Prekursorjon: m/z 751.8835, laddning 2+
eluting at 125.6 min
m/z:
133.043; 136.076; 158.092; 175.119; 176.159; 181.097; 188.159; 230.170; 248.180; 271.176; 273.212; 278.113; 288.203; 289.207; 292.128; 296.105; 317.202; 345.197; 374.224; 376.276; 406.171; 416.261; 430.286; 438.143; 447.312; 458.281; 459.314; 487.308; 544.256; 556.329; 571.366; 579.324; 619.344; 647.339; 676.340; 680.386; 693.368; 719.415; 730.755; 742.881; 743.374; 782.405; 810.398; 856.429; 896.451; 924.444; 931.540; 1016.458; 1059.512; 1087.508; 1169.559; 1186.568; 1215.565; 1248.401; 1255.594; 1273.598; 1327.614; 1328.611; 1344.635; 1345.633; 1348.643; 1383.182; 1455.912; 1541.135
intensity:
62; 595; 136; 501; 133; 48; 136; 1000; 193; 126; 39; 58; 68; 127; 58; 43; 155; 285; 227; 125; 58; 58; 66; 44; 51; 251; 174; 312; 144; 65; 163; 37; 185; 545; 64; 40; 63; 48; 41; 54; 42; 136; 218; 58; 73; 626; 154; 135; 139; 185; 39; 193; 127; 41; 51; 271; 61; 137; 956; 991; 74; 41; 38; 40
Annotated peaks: y1 at 175.119; y2 at 288.203; y3 at 416.261; y4 at 579.324; y5 at 693.368; y6 at 856.429; y7 at 1016.458; y9 at 1186.568; b1 at 317.202; b2 at 374.224; b3 at 487.308; b4 at 647.339; b5 at 810.398; b6 at 924.444; b7 at 1087.508; b8 at 1215.565; y1-NH3 at 158.092; y2-NH3 at 271.176; y5-NH3 at 676.340; a1 at 289.207; a3 at 459.314; a4 at 619.344; a5 at 782.405; a6 at 896.451; a7 at 1059.512; p-H2O(2+) at 742.881; p-NH3(2+) at 743.374; internal YN at 278.113; internal YQ at 292.128; internal NYQ at 406.171; internal C[Carbamidomethyl]YN at 438.143; C(cam) immonium at 133.043; Y immonium at 136.076; intact tag at 230.170
Possible sequences:
1. [TMT6plex]-SGLC[Carbamidomethyl]YNYQIR	99%
PTMs: a TMT 6/10/11-plex tag on the N-terminus and carbamidomethylation on C4 | Theoretical neutral mass: 1501.7550 Da | Precursor mass error: -1.7 ppm | Intensity explained: 58% | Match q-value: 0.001 | Source protein: Mucin-5AC (MUC5AC, P98088) | Organism: Homo sapiens | Precursor neutral mass: 1501.752 Da | Cleavage: one end was not made by the enzyme

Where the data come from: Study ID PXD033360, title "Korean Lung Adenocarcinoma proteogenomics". organism=Homo sapiens. Conditions of this sample: material: lung tissue; clinical group: never-smoker lung adenocarcinoma without EGFR or ALK alteration; extract: tryptic peptides, high-pH reversed-phase fraction, global proteome; fraction: 23. Digestion was done with trypsin. Precursors were fragmented using HCD; instrument: Q Exactive.